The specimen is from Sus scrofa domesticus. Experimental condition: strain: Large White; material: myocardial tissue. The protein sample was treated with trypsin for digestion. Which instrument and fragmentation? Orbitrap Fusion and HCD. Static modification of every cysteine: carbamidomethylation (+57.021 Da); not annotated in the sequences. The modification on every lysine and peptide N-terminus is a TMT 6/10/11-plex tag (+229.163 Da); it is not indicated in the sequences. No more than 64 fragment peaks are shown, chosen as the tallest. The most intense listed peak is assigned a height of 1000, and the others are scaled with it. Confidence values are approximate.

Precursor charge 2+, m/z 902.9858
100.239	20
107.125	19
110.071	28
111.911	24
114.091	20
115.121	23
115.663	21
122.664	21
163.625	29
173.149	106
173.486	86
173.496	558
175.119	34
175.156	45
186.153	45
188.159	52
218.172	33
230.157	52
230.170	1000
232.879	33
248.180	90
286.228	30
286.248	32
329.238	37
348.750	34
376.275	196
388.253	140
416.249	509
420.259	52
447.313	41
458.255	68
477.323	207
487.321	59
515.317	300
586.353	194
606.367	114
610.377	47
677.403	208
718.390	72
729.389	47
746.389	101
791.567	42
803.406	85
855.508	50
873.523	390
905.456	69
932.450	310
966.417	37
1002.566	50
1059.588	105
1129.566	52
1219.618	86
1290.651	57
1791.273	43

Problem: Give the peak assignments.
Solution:
  376.28 y1
  477.32 y2
  606.37 y3
  677.40 y4
  873.52 y6
  1002.57 y7
  1059.59 y8
  1219.62 y9
  1290.65 y10
  416.25 b1
  515.32 b2
  586.35 b3
  746.39 b4
  803.41 b5
  932.45 b6
  855.51 y6-H2O
  388.25 a1
  487.32 a2
  718.39 a4
  230.17 cleaved tag

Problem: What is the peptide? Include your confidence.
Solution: WVACGEPVAETK (confidence 99%)